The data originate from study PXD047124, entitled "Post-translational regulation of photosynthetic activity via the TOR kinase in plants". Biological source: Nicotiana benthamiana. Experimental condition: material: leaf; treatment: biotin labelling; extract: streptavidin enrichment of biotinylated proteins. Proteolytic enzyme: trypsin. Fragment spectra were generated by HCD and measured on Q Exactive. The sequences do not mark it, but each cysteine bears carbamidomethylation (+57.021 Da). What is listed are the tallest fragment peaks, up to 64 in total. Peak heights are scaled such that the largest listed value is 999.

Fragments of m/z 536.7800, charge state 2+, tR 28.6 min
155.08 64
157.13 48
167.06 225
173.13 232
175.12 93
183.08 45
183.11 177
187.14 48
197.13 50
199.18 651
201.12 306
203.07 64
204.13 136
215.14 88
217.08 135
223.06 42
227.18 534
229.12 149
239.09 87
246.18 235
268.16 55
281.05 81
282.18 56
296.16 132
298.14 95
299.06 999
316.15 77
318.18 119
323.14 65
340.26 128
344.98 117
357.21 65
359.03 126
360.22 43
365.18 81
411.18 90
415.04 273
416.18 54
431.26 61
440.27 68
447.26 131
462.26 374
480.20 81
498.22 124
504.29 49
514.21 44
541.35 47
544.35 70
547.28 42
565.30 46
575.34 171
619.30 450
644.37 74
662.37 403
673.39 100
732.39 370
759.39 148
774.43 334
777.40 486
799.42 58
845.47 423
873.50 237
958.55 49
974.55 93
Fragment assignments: y2 = 246.18; y4 = 462.26; y5 = 575.34; y6 = 662.37; y7 = 777.40; b2 = 183.08; b3 = 296.16; b4 = 411.18; b5 = 498.22; y3-H2O = 357.21; y7-H2O = 759.39; b5-H2O = 480.20; a2 = 155.08; a3 = 268.16; internal-LDS-H2O = 298.14; internal-LDS = 316.15
ID: (pyro)-QALDSISEVK
Certainty: 0.99
Elemental formula: C46H77N11O18
Share of listed intensity explained: 25%
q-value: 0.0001
Observed mass: 1071.545 Da
Order not shown by the fragments: Q1-A2, S7-E8, V9-K10